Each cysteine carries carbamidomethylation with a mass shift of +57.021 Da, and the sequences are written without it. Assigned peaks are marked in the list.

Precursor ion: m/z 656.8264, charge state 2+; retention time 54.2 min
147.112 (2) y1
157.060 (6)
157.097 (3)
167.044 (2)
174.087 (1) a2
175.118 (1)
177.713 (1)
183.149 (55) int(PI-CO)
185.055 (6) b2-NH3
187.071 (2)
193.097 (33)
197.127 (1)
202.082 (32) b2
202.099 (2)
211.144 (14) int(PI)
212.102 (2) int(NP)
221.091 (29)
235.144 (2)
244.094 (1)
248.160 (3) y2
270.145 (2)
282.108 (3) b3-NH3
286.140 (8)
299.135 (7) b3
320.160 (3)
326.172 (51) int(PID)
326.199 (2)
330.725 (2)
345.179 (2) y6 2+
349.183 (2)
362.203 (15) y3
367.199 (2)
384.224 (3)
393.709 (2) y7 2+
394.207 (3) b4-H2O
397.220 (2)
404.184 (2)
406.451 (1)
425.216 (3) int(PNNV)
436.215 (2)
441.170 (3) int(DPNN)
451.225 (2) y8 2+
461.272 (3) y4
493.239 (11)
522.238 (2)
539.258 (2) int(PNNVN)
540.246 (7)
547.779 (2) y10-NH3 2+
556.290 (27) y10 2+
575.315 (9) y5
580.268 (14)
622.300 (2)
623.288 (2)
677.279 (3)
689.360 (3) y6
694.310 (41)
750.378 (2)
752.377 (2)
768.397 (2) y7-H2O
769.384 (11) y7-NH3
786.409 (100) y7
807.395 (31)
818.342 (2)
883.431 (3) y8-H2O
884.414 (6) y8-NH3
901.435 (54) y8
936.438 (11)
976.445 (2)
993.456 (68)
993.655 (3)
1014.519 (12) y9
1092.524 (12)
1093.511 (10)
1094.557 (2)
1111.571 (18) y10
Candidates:
- SNPIDPNNVNTK, 0.99
Calculated monoisotopic mass: 1311.6419 Da
Matched intensity: 57%
Bonds covered: 10 of 11
Protein: Uncharacterized protein (Bd2212, Q6ML11)
Position in protein: 712-723
Organism: Bdellovibrio bacteriovorus
Likely co-fragmented peptide: GYVGEINSGSSSR/2 at m/z 656.81, with y1 175.12, b2 221.09, b3 320.16, y3 349.18, y4 436.22, y5 493.24, y6 580.27, y7 694.31, y8 807.40, y9 936.44, y10 993.46, y11 1092.52

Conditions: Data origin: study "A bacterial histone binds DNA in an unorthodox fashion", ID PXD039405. Recorded for this sample: organism: Bdellovibrio bacteriovorus; material: cells; extract: whole cell extract; method: Q Exactive, HCD, 120 min gradient. Protease for the digest: trypsin. Fragmentation by HCD.